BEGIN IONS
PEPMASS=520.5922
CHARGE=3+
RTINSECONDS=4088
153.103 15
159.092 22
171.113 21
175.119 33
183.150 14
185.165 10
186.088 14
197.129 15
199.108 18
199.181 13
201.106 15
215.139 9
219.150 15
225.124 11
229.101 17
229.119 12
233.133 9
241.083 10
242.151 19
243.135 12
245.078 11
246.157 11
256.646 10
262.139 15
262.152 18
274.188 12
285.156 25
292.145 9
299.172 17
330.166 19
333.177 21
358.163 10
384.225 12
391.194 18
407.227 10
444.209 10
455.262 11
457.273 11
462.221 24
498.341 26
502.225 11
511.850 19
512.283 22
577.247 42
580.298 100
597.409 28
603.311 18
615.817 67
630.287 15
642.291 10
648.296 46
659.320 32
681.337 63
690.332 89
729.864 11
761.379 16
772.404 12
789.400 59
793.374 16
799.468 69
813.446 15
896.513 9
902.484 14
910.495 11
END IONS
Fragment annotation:
m/z 175.119: y1
m/z 262.152: y2
m/z 391.194: y3
m/z 648.296: y5
m/z 761.379: y6
m/z 171.113: b2
m/z 299.172: b3
m/z 502.225: y4-NH3
m/z 630.287: y5-H2O
m/z 153.103: b2-H2O
Suggested sequence: VAQLEEQ[Deamidated]LEQESR (0.80) / VAQ[Deamidated]LEEQLEQESR (0.05) / VAQLEEQLEQESR picked at isotope +1 (0.05)
Protein: Myosin-11a isoform X1 (myh11a, A0A8M9QFE6)
Location: 1830-1842
Protein's organism: Danio rerio
Neutral mass: 1558.755 Da

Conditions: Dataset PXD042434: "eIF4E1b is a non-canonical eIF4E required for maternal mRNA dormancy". In terms of species, the sample is from Danio rerio. Proteins were proteolysed with trypsin. Tandem mass spectra were obtained by HCD.